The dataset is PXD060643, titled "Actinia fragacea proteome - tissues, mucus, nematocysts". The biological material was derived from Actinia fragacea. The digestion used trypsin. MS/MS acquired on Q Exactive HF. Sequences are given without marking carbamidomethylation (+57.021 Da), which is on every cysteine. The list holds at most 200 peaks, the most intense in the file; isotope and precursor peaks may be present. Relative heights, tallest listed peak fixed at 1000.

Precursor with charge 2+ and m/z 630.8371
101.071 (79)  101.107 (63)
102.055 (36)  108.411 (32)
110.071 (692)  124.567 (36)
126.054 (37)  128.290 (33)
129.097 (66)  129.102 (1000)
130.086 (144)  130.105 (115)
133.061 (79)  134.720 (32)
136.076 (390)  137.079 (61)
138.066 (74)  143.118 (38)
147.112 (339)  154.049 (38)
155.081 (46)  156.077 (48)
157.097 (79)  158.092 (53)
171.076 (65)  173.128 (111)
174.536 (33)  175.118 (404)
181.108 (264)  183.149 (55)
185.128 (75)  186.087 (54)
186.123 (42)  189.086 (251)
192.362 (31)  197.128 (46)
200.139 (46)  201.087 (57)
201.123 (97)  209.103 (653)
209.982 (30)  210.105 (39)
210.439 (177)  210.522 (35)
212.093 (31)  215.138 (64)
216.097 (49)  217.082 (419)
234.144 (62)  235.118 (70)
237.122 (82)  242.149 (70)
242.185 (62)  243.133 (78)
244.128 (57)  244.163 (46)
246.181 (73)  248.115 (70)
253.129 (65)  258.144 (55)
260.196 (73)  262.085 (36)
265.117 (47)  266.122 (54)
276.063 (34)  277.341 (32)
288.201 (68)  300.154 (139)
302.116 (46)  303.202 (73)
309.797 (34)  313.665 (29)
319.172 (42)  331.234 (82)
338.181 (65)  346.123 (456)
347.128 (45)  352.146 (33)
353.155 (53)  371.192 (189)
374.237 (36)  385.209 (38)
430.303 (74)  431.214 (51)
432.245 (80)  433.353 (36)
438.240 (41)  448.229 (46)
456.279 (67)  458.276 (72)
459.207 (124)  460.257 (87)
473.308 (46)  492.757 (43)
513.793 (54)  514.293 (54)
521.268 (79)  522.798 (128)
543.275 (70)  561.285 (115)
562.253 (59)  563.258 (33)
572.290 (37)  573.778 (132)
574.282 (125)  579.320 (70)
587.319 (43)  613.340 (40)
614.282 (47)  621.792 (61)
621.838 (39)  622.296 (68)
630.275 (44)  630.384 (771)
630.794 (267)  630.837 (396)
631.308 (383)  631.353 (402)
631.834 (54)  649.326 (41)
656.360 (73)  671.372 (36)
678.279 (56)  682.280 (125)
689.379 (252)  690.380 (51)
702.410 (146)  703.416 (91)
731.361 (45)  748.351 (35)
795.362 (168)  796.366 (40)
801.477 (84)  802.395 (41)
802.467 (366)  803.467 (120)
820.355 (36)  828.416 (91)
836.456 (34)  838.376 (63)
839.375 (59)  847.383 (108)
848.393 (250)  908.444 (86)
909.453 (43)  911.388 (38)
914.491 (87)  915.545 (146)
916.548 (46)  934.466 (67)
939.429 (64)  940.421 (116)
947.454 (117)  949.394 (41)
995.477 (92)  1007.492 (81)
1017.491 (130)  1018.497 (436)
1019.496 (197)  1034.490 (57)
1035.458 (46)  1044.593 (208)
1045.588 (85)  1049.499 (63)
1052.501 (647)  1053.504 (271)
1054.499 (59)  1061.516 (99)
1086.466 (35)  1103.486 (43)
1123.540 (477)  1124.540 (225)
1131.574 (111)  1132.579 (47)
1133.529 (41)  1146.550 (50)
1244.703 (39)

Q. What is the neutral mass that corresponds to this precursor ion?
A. In daltons, 1259.660, from (m/z − 1.00728) × 2.

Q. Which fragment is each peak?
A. 147.11 [y(1)], 246.18 [y(2)], 303.20 [y(3)], 432.25 [y(4)], 561.29 [y(5)], 689.38 [y(6)], 802.47 [y(7)], 915.55 [y(8)], 458.28 [y(8)²⁺], 1044.59 [y(9)], 522.80 [y(9)²⁺], 587.32 [y(10)²⁺], 217.08 [b(2)], 346.12 [b(3)], 459.21 [b(4)], 572.29 [b(5)], 129.10 [y(1)-H2O], 130.09 [y(1)-NH3], 543.28 [y(5)-H2O], 671.37 [y(6)-H2O], 513.79 [y(9)-H2O²⁺], 189.09 [a(2)], 431.21 [a(4)], 630.84 [parent²⁺], 101.11 [imm(K)], 102.06 [imm(E)], 130.11 [y(1)-H2O isotope], 347.13 [b(3) isotope], 514.29 [y(9)-H2O²⁺ isotope], 690.38 [y(6) isotope], 803.47 [y(7) isotope], 916.55 [y(8) isotope], 1045.59 [y(9) isotope]

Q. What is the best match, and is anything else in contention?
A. SEEILKEEGVK (almost certain)

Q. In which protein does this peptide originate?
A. Dihydrolipoyl dehydrogenase (LOC116287806, A0A6P8H1U8, Actinia tenebrosa), residues 407 to 417.

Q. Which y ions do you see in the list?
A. y1, y2, y3, y4, y5, y6, y7, y8, y9 and y10.

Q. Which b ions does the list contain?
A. b2, b3, b4 and b5.

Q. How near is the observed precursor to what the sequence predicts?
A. The computed m/z is 630.8377; the error is therefore -1.0 ppm.